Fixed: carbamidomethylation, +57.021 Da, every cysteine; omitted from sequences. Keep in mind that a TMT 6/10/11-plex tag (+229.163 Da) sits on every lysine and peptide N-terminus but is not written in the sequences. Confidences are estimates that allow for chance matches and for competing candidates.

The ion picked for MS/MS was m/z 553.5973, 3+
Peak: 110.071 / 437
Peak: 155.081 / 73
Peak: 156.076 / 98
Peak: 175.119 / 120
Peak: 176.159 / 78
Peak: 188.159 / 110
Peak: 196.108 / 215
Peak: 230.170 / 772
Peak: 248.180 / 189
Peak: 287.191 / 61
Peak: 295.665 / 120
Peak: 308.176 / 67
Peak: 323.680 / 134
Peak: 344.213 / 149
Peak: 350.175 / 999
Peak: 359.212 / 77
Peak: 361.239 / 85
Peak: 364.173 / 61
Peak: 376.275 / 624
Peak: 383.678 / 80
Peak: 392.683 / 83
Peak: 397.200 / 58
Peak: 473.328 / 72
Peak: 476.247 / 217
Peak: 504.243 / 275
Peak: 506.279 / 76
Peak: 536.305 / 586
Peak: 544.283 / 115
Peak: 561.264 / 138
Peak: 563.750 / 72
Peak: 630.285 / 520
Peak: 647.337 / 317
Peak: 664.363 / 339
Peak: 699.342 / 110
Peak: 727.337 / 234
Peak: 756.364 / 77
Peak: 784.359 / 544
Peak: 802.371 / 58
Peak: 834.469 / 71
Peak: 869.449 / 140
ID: GGCGS[Phospho]PGLQCK, secure, 99%
Modified residues: phosphorylation on S5 | Explained intensity: 57% | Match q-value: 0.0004 | Source protein: Inactive tyrosine-protein kinase PRAG1 (PRAG1, Q86YV5) | Taxon: Homo sapiens | Neutral mass: 1657.770 Da
Matched peaks:
Peak: 110.071 / 437 <?>
Peak: 155.081 / 73 <int(PG)>
Peak: 156.076 / 98 <?>
Peak: 175.119 / 120 <?>
Peak: 176.159 / 78 <?>
Peak: 188.159 / 110 <?>
Peak: 196.108 / 215 <?>
Peak: 230.170 / 772 <whole tag>
Peak: 248.180 / 189 <?>
Peak: 287.191 / 61 <b1>
Peak: 295.665 / 120 <?>
Peak: 308.176 / 67 <?>
Peak: 323.680 / 134 <?>
Peak: 344.213 / 149 <b2>
Peak: 350.175 / 999 <?>
Peak: 359.212 / 77 <?>
Peak: 361.239 / 85 <?>
Peak: 364.173 / 61 <?>
Peak: 376.275 / 624 <y1>
Peak: 383.678 / 80 <?>
Peak: 392.683 / 83 <?>
Peak: 397.200 / 58 <?>
Peak: 473.328 / 72 <?>
Peak: 476.247 / 217 <a3>
Peak: 504.243 / 275 <b3>
Peak: 506.279 / 76 <?>
Peak: 536.305 / 586 <y2>
Peak: 544.283 / 115 <?>
Peak: 561.264 / 138 <b4>
Peak: 563.750 / 72 <?>
Peak: 630.285 / 520 <b5-H3PO4>
Peak: 647.337 / 317 <y3-NH3>
Peak: 664.363 / 339 <y3>
Peak: 699.342 / 110 <?>
Peak: 727.337 / 234 <b6-H3PO4>
Peak: 756.364 / 77 <?>
Peak: 784.359 / 544 <b7-H3PO4>
Peak: 802.371 / 58 <?>
Peak: 834.469 / 71 <y5>
Peak: 869.449 / 140 <?>

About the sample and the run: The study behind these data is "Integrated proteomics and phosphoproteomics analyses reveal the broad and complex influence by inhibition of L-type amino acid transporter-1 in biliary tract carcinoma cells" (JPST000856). Taxon: Homo sapiens. Sample details: strain: KKU-100; material: biliary tract cancer cells; extract: IMAC phosphopeptide enrichment. The digest was prepared with trypsin. Acquired on Q Exactive.